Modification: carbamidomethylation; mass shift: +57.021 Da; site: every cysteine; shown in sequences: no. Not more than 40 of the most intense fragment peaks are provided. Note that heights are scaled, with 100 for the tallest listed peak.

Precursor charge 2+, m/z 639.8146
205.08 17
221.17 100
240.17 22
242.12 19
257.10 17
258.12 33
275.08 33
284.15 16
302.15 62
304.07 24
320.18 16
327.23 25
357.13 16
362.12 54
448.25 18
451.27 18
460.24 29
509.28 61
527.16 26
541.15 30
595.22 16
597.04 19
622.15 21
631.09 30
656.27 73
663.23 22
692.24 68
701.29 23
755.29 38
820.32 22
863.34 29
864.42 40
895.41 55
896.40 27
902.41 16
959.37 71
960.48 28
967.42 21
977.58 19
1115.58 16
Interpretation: YGVGM[+15.9949]VFFSQK
Posterior probability: 0.99
Modified residues: oxidation on M5
Molecular formula: C60H87N13O16S
Calculated monoisotopic mass: 1277.6114 Da
Backbone bonds with an ion: 9 of 10
Protein match: Glutamate synthase [NADPH] large chain (gltA, P39812)
Location: 91-101
Species: Bacillus subtilis
Neutral mass: 1277.615 Da
Peak labels:
  221.17 b2
  656.27 y5
  959.37 y8
  302.15 b3-H2O
  509.28 y4
  362.12 y3
  755.29 y6
  275.08 y2
  258.12 y2-NH3
  631.09 prec-H2O²⁺
  960.48 y8 M+1
  257.10 y2-H2O
  1115.58 y10
  902.41 y7
  595.22 a6
  320.18 b3

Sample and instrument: Sample species: Bacillus subtilis subsp. subtilis NCIB 3610 = ATCC 6051 = DSM 10. Experimental condition: strain: NCIB 3610; material: pellicle biofilm cells; time: 28 h. The digestion used trypsin. MS2 fragmentation method: HCD. Fragment m/z values are accurate only to about 0.5.